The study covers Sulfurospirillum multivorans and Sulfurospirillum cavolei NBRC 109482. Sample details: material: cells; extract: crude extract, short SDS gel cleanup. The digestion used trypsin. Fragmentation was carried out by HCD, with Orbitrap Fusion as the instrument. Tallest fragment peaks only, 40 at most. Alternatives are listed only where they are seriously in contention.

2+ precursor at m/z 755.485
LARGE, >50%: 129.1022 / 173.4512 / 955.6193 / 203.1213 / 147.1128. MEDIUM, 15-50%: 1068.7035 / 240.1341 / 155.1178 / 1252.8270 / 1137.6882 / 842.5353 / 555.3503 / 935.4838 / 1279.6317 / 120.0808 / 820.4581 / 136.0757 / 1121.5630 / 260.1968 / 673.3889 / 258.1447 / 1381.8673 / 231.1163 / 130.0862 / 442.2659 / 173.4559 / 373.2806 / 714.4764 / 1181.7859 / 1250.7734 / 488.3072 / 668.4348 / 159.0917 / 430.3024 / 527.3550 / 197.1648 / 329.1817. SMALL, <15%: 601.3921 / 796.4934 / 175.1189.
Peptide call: KEALLLQLLDLIK, probability 99%
PTMs: none
Elemental formula: C71H128N16O19
Theoretical neutral mass: 1508.9542 Da
Backbone bonds with an ion: 12 of 12
Protein match: HdrB-like C-terminal domain-containing protein (SMUL_1335, A0AA86ANA6)
Protein positions: 164-176
Protein's organism: Sulfurospirillum multivorans
Observed mass: 1508.955 Da
Order not fixed by the main ion series: none
Peaks accounted for: {"y1-H2O": 129.10, "y1-NH3": 130.09, "y1": 147.11, "b2-H2O": 240.13, "b2": 258.14, "y2": 260.20, "b3": 329.18, "y3": 373.28, "b4": 442.27, "y4": 488.31, "a5": 527.36, "b5": 555.35, "y5": 601.39, "b6": 668.43, "y6": 714.48, "b7": 796.49, "y7": 842.54, "y8": 955.62, "y9": 1068.70, "b10": 1137.69, "y10": 1181.79, "b11": 1250.77, "y11": 1252.83, "y12": 1381.87}
Further peaks fit a co-eluting peptide: VMGTWDFGADLGLK [z=2] - b2 231.12, y4 430.30, y7 673.39, y8 820.46, y9 935.48, y10 1121.56, y12 1279.63